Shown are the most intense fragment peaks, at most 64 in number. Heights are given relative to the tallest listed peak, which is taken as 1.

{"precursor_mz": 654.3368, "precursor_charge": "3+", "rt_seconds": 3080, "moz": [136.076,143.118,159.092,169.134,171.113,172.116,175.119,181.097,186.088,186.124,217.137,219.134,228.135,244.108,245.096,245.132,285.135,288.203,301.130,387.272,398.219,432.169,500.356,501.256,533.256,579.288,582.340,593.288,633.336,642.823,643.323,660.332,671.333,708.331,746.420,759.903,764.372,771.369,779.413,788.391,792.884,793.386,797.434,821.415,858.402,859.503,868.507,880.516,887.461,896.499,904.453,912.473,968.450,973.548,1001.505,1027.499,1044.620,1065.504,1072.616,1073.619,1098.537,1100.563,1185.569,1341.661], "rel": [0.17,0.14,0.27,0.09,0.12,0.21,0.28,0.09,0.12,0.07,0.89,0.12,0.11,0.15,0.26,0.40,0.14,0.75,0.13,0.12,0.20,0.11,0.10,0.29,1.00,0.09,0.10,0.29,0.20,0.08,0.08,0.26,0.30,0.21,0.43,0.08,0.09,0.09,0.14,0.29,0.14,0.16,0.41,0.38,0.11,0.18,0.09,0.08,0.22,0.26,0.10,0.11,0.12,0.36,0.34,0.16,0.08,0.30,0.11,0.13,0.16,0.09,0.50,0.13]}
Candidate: FHLLAGTGVPM(ox)IEW(diox)VSR (prob. 0.85); else other (prob. 0.15)
Mods: oxidation on M11 and dioxidation on W14
Elemental formula: C89H137N23O25S
Theoretical neutral mass: 1959.9877 Da
Bond coverage: 10 of 16
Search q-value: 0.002
Precursor neutral mass: 1959.989 Da
Order not fixed by the main ion series: F1-H2, L4-A5, G6-G8, W14-S16
Fragment matches: y1 +R 175.119; y4 +W(diox)VS 579.288; y5 +E 708.331; y6 +I 821.415; y7 +M(ox) 968.450; y8 +P 1065.504; y8²⁺ 533.256; b2 +FH 285.135; b3 +L 398.219; b5 +LA 582.340; b8 +GTG 797.434; b9 +V 896.499; y7-CH4SO 904.453; y8-CH4SO 1001.505; y8-CH4SO²⁺ 501.256; b8-H2O 779.413; a9 868.507; immonium W 159.092

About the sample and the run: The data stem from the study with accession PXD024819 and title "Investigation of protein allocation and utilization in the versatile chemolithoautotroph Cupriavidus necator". The sample comes from Cupriavidus necator H16. Bead-beating lysis in urea/TEAB, DTT reduction, chloroacetamide alkylation, Lys-C and trypsin digestion, SPE cleanup; nanoLC C18 (50 cm) 90 min gradient on Q Exactive HF, data-dependent top-8 acquisition, label-free. Recorded for this sample: strain: H16 (DSM 428); genome: GCA_000009285.2; material: whole cells; setting: chemostat steady state; medium: minimal medium, ammonium limitation (fructose carbon source); dilution rate: 0.25 per hour. The proteins were cleaved with trypsin. The spectra come from Q Exactive HF, and fragmentation was by HCD.